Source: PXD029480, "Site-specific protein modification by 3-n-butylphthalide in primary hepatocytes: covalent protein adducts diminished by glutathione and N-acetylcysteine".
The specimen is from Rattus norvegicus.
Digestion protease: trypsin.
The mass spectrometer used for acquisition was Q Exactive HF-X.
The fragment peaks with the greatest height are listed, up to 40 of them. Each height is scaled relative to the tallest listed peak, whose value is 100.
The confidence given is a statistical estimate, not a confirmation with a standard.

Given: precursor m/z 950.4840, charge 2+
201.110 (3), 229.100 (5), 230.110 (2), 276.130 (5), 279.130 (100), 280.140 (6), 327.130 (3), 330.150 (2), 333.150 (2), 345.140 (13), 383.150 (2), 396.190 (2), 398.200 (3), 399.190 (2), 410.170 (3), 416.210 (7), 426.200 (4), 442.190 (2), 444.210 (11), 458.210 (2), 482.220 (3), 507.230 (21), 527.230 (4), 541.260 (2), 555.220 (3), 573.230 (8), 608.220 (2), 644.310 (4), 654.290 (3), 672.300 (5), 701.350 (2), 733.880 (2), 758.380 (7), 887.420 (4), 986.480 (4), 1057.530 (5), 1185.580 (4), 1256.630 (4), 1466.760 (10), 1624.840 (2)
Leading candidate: FQGTPLAQAVEGPSENVR, 99%
Modifications: none
Share of listed intensity explained: 18%
Protein match: Cytochrome b-c1 complex subunit 1, mitochondrial (Uqcrc1, Q68FY0)
Residues: 192-209
Taxon: Rattus norvegicus
Observed mass: 1898.953 Da
Fragment assignments: 276.130 b2; 333.150 b3; 701.350 y6; 733.880 y14++; 758.380 y7; 887.420 y8; 986.480 y9; 1057.530 y10; 1185.580 y11; 1256.630 y12; 1466.760 y14; 1624.840 y16